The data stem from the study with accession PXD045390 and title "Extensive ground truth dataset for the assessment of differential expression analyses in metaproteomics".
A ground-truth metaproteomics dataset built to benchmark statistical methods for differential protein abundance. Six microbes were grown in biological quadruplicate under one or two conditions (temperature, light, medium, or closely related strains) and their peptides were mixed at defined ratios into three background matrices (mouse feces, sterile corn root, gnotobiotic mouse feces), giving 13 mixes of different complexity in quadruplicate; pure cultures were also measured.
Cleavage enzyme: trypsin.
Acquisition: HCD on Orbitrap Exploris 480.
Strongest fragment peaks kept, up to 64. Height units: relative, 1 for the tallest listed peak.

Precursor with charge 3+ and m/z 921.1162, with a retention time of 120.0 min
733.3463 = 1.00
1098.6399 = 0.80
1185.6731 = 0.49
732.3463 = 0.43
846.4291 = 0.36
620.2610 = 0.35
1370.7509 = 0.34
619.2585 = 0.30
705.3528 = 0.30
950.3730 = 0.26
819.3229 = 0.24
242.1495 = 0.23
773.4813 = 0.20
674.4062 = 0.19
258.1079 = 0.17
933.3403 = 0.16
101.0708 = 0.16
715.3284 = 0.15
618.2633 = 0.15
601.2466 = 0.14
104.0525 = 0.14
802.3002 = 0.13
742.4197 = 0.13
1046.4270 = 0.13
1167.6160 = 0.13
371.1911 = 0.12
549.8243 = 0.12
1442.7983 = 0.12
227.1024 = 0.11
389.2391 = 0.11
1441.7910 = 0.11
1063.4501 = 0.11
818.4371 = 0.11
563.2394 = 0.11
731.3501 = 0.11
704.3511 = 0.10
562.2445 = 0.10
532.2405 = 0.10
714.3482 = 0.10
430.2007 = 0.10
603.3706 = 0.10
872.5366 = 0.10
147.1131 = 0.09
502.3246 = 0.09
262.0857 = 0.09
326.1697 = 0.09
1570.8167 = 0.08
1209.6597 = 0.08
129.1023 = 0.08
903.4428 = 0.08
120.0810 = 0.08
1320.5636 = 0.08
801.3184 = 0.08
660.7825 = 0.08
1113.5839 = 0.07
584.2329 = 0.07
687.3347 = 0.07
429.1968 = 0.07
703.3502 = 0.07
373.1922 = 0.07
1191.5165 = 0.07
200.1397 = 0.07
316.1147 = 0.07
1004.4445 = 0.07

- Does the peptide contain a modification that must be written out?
  Modified: yes (oxidation on M1).

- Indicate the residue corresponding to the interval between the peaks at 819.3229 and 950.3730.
  A difference of 131.0501 is observed; it matches methionine (M), residue mass 131.0405.

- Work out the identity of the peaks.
  y1 = 147.1131, y3 = 389.2391, y4 = 502.3246, y5 = 603.3706, y6 = 674.4062, y7 = 773.4813, y8 = 872.5366, y10 = 1098.6399, y10(2+) = 549.8243, y11 = 1185.6731, y13 = 1370.7509, y14 = 1441.7910, y15 = 1570.8167, b2 = 262.0857, b7 = 819.3229, b8 = 950.3730, b9 = 1063.4501, b10 = 1191.5165, b11 = 1320.5636, y1-H2O = 129.1023, b7-H2O = 801.3184, b7-NH3 = 802.3002, b8-NH3 = 933.3403, b9-NH3 = 1046.4270, int PE = 227.1024, int LQ = 242.1495, int QE = 258.1079, int PEV = 326.1697, int LQE = 371.1911, int MLQ = 373.1922, imm(Q) = 101.0708, imm(M) = 104.0525, y14+i = 1442.7983

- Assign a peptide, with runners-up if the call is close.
  M[+15.9949]NDNQSLMLQEAGQSPEVVATLLEK, very high

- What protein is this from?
  Aminotransferase (RL4603, Q1MAF2, Rhizobium johnstonii), residues 1 to 25; number of other genes with the same peptide: 13.

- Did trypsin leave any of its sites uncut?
  None present.

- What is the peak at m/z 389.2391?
  Peak m/z 389.2391 -> y3: the last 3 residues (LEK), charge 1+.